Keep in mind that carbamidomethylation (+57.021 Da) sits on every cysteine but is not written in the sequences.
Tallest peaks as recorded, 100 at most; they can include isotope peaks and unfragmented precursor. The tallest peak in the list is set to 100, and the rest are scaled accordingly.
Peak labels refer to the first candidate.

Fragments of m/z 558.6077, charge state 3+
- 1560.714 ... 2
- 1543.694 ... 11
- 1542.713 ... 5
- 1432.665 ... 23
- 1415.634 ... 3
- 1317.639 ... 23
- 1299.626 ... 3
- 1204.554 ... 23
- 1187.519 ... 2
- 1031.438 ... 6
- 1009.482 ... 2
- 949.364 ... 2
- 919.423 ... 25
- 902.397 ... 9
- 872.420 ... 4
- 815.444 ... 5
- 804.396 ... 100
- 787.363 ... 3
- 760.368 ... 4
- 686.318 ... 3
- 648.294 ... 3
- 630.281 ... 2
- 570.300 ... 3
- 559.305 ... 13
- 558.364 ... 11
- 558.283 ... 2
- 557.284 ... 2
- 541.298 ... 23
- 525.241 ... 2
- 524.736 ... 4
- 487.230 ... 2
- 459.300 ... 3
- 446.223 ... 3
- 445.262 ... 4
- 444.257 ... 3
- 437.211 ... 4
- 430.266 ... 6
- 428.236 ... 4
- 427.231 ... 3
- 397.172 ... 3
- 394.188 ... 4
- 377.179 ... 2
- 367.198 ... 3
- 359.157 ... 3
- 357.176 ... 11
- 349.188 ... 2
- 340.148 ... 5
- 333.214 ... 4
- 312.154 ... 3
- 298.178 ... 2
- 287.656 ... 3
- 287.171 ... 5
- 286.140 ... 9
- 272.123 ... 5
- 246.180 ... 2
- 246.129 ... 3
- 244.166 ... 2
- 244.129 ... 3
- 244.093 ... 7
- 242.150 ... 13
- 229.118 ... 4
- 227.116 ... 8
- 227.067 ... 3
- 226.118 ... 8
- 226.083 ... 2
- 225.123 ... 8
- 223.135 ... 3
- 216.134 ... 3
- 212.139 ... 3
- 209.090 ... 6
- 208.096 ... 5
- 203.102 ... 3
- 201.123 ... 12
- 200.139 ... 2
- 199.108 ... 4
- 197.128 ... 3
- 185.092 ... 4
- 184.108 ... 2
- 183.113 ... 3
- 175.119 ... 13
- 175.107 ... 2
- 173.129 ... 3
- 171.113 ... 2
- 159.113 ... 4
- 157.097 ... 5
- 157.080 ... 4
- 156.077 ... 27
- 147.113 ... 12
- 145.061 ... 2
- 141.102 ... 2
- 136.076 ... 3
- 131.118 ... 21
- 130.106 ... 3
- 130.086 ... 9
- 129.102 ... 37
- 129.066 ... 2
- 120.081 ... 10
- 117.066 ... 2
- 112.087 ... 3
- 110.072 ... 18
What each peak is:
| m/z | ion |
|---|---|
| 112.087 | Imm-R-NH3 |
| 129.102 | int GV-CO |
| 130.106 | int GV-CO M+1 |
| 157.097 | int GV |
| 171.113 | int IG |
| 175.119 | y1 |
| 201.123 | int DI-CO |
| 223.135 | y3 2+ |
| 225.123 | b2-NH3 |
| 229.118 | int DI |
| 242.150 | b2 |
| 244.093 | int QD |
| 286.140 | int DIG |
| 287.656 | y4 2+ |
| 340.148 | b3-NH3 |
| 357.176 | b3 |
| 394.188 | y6-NH3 2+ |
| 428.236 | y3-NH3 |
| 445.262 | y3 |
| 524.736 | y8 2+ |
| 525.241 | y8 2+ M+1 |
| 686.318 | y5-NH3 |
| 787.363 | y6-NH3 |
| 804.396 | y6 |
| 902.397 | y7-NH3 |
| 919.423 | y7 |
| 1031.438 | y8-NH3 |
| 1187.519 | y10-NH3 |
| 1204.554 | y10 |
| 1299.626 | y11-H2O |
| 1317.639 | y11 |
| 1415.634 | y12-NH3 |
| 1432.665 | y12 |
| 1542.713 | y13-H2O |
| 1543.694 | y13-NH3 |
| 1560.714 | y13 |
Candidates, best first: {"LQDIGVEN[Deamidated]TEENRR": "99%"}
Mass error: -0.2 ppm | Share of listed intensity explained: 55% | Neutral mass: 1672.801 Da

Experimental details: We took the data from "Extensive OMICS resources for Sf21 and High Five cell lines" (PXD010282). Species in the dataset: Spodoptera frugiperda and Trichoplusia ni. Sample details: strain: Sf21; material: cells; extract: tryptic peptides, high pH reversed-phase prefractionated; method: MaxQuant Andromeda peak list, HCD FTMS. The peptides result from digestion with trypsin. Multiply charged fragments may be listed at their singly charged m/z, since the data were charge-deconvoluted.